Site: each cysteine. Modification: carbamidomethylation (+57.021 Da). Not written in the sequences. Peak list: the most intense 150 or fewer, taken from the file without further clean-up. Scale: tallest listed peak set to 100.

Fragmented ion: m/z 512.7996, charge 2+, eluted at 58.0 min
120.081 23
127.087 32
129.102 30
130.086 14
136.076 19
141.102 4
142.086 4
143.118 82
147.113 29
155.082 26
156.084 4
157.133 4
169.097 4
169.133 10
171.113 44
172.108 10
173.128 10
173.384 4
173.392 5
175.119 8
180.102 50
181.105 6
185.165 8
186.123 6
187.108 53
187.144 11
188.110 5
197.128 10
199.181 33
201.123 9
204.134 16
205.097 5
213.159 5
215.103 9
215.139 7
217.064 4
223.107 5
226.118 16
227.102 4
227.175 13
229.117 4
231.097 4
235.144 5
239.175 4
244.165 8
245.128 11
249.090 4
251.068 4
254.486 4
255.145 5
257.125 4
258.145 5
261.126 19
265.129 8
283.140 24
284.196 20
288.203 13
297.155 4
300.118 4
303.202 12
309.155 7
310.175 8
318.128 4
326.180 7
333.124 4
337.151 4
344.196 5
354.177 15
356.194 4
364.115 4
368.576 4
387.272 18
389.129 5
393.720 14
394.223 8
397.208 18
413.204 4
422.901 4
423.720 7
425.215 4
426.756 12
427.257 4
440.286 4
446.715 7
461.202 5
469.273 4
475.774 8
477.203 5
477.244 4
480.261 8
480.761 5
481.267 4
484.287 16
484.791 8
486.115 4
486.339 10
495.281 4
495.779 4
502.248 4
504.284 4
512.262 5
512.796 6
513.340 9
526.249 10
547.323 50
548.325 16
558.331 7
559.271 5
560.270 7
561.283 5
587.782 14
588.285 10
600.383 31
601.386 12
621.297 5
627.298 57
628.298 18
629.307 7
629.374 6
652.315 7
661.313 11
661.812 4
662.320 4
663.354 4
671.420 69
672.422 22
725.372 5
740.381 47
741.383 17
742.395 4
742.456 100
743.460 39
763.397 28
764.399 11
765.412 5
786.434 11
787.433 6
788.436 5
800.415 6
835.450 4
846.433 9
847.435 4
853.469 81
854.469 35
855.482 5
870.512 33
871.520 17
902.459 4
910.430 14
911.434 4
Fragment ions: 288.203 -> y2, 387.272 -> y3, 486.339 -> y4, 600.383 -> y5, 671.420 -> y6, 742.456 -> y7, 870.512 -> y8, 484.287 -> y9 2+, 155.082 -> b2, 283.140 -> b3, 354.177 -> b4, 425.215 -> b5, 475.774 -> y9-NH3 2+, 265.129 -> b3-H2O, 337.151 -> b4-NH3, 621.297 -> b7-NH3, 127.087 -> a2, 255.145 -> a3, 326.180 -> a4, 504.284 -> parent-NH3 2+, 512.796 -> parent 2+, 257.125 -> internal AAN, 297.155 -> internal PQA, 356.194 -> internal AANV, 156.084 -> b2 isotope, 484.791 -> y9 2+ isotope, 601.386 -> y5 isotope, 672.422 -> y6 isotope, 743.460 -> y7 isotope, 871.520 -> y8 isotope
ID: GPQAANVVRL - 99%
PTMs: none; Elemental formula: C44H77N15O13; Cleavages seen: 8 of 9; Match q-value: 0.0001; Precursor neutral mass: 1023.585 Da
Likely co-fragmented peptide: IM[Oxidation]TDPFVGK, charge 2, m/z 512.26; its peaks: 147.113 -> y1, 204.134 -> y2, 261.126 -> b2, 303.202 -> y3, 477.203 -> b4, 547.323 -> y5, 763.397 -> y7, 910.430 -> y8

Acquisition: Recorded for this sample: organism: human gut microbiota; material: fecal microbes (stool). Peptides were generated by digestion with trypsin. Spectra from Orbitrap Fusion, fragmentation method HCD.